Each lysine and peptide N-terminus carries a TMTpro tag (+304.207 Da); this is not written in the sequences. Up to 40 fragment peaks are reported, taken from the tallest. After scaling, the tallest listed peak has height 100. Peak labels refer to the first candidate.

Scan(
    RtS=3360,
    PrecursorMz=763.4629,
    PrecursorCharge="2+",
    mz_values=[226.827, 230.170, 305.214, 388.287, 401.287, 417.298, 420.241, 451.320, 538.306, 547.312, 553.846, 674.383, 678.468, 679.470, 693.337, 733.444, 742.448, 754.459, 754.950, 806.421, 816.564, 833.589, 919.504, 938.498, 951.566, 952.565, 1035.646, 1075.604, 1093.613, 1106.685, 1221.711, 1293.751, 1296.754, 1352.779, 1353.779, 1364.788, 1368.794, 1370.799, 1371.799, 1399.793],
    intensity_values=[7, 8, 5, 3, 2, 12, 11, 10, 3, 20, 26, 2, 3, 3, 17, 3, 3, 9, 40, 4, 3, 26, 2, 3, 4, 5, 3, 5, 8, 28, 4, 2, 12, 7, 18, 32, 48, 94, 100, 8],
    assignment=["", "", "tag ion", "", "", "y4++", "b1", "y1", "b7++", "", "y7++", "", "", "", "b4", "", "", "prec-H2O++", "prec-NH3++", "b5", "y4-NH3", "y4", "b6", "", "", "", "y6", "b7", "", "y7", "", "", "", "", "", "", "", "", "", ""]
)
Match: DASDLLRK 0.99
Mods: only the fixed ones
Matched intensity: 34%
Measured neutral mass: 1524.911 Da
Stretches of unproven order: S3-D4

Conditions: Peptides were produced with trypsin as the protease. Run on Orbitrap Fusion Lumos.